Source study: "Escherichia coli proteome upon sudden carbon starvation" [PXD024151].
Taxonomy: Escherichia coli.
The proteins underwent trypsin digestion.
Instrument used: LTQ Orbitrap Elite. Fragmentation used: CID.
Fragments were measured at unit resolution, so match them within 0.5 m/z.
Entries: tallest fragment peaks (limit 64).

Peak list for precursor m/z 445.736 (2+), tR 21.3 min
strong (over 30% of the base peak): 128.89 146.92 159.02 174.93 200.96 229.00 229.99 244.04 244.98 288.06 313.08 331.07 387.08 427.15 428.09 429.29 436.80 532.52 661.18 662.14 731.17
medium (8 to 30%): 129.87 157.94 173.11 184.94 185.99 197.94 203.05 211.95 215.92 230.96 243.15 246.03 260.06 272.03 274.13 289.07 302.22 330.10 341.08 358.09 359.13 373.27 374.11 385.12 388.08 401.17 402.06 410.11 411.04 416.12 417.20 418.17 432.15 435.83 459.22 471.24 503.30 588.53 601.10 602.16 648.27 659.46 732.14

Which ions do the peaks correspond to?
146.92: y1, 661.18: y6, 229.99: b2, 359.13: b3, 211.95: b2-H2O, 341.08: b3-H2O, 331.07: a3, 436.80: precursor-H2O(2+), 662.14: y6 isotope

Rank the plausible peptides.
QTESQAVK (fairly confident)

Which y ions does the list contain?
y1 and y6.

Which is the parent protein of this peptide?
Uridine phosphorylase (udp, Q8X8L3), residues 236 to 243.